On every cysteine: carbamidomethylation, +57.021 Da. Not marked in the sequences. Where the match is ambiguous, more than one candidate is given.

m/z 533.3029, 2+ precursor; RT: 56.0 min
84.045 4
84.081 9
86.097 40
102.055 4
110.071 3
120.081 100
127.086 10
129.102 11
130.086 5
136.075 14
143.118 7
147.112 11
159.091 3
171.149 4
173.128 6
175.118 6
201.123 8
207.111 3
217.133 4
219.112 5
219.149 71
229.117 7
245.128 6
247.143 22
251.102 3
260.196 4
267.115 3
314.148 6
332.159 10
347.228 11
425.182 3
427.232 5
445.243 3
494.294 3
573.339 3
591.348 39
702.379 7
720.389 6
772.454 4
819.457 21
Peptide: FVVEPFSIK
Posterior probability: 99%
Mods: none
Formula: C53H80N10O13
Calculated monoisotopic mass: 1064.5906 Da
Precursor mass error: +0.6 ppm
Matched intensity: 85%
From protein: Transmembrane 9 superfamily member (VTE1, B7G4H4)
Organism: Phaeodactylum tricornutum
Neutral mass: 1064.591 Da
Order taken from the database: F1-V2
Fragment matches: 84.045 -> imm E-H2O, 84.081 -> imm K-NH3, 86.097 -> imm L/I, 102.055 -> imm E, 120.081 -> imm F, 129.102 -> y1-H2O, 130.086 -> y1-NH3, 147.112 -> y1, 173.128 -> int(SI-CO), 201.123 -> int(SI), 217.133 -> int(PF-CO), 219.149 -> a2, 229.117 -> int(VE), 245.128 -> int(PF), 247.143 -> b2, 260.196 -> y2, 314.148 -> int(PFS-H2O), 332.159 -> int(PFS), 347.228 -> y3, 445.243 -> int(PFSI), 494.294 -> y4, 573.339 -> y5-H2O, 591.348 -> y5, 702.379 -> y6-H2O, 720.389 -> y6, 819.457 -> y7

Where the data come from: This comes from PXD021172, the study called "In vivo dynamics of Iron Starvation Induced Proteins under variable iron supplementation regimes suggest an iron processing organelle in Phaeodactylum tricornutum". Organism: Phaeodactylum tricornutum. The study follows the in vivo localisation of fluorescently tagged iron starvation induced proteins in the diatom Phaeodactylum tricornutum under different iron sources and iron status. A global proteomic analysis compared iron-deficient cells with iron-deficient cells exposed to the siderophore-analogue gallium-desferrichrome (Ga(III)-DFCH) to identify cellular responses to siderophores. The sample: material: cells. Enzyme: trypsin. The instrument used was Q Exactive Plus.